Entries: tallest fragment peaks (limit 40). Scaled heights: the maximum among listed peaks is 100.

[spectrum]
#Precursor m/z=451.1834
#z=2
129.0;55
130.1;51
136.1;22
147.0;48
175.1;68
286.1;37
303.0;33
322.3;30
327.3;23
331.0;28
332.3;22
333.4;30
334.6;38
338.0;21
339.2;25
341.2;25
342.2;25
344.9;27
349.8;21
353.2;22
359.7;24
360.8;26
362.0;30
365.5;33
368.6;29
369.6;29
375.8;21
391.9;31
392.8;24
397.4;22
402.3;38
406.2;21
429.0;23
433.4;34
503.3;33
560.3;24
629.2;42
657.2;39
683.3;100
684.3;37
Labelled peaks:
* 175.1 = y1
* 303.0 = y2
* 560.3 = y5-H3PO4
* 344.9 = y6-H3PO4++
* 629.2 = b6-H3PO4
* 402.3 = parent-H3PO4++
Rank 1: DKS(+79.97)MGQR [85%] / SSCPKGS(+79.97)R [10%]
Another sequence also explains some of the peaks.
Elemental formula: C31H57N12O15PS | Monoisotopic mass: 900.3525 Da | Matched intensity: 18% | Backbone bonds with an ion: 2 of 6 | Order taken from the database: D1-G5

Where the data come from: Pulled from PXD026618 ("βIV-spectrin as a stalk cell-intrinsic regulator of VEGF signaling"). Source organism: Mus musculus. Sample conditions: material: endothelial cells; extract: phosphopeptide enrichment, TiO2. Acquisition instrument: Orbitrap Fusion Lumos. Fragments were measured at unit resolution, so match them within 0.5 m/z.